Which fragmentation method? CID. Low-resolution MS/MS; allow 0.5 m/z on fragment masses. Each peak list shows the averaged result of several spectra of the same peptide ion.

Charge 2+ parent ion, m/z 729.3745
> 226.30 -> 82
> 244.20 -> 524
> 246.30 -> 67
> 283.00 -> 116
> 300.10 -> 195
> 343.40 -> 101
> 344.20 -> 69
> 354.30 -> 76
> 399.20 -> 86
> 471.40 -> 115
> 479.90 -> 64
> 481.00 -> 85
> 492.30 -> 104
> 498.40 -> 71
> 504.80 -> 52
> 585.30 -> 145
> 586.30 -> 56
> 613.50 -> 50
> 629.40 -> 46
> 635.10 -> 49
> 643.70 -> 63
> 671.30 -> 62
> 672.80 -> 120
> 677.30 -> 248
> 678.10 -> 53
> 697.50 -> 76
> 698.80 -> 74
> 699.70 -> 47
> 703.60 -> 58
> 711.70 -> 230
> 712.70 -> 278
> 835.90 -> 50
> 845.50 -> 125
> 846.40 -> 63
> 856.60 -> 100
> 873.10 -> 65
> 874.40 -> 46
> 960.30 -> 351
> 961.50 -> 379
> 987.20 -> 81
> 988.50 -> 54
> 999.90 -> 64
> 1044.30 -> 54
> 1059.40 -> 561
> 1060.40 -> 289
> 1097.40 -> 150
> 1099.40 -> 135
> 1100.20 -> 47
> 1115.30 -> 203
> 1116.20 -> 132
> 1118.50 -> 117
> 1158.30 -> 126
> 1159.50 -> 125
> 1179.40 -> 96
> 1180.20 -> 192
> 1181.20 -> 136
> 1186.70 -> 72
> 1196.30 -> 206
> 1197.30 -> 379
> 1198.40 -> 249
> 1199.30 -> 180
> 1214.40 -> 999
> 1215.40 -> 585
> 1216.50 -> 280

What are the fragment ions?
244.20 [y2 +PK], 585.30 [y6], 845.50 [y8 +M(+15.99)L], 960.30 [y9 +D], 1059.40 [y10 +V], 1158.30 [y11 +V], 643.70 [y12 2+ +Q], 300.10 [b3 +NGQ], 399.20 [b4 +V], 873.10 [b8], 987.20 [b9 +N], 1044.30 [b10 +G], 1115.30 [b11 +A], 1214.40 [b12 +V], 283.00 [b3-NH3], 481.00 [b5-NH3], 1097.40 [b11-H2O], 1196.30 [b12-H2O], 586.30 [y6 13C], 846.40 [y8 13C], 1060.40 [y10 13C], 1116.20 [b11 13C], 1215.40 [b12 13C]

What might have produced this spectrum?
NGQVVDM(+15.99)LNGAVPK - near certain

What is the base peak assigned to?
m/z 1214.40: b12, the first 12 residues (NGQVVDMLNGAV), charge 1+.

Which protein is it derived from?
Thioredoxin 2 (trxC, P0AGG4), residues 115 to 128.

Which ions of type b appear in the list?
b3, b4, b8, b9, b10, b11 and b12.

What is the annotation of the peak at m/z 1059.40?
The peak at m/z 1059.40 is y10: the last 10 residues (VDMLNGAVPK), charge 1+.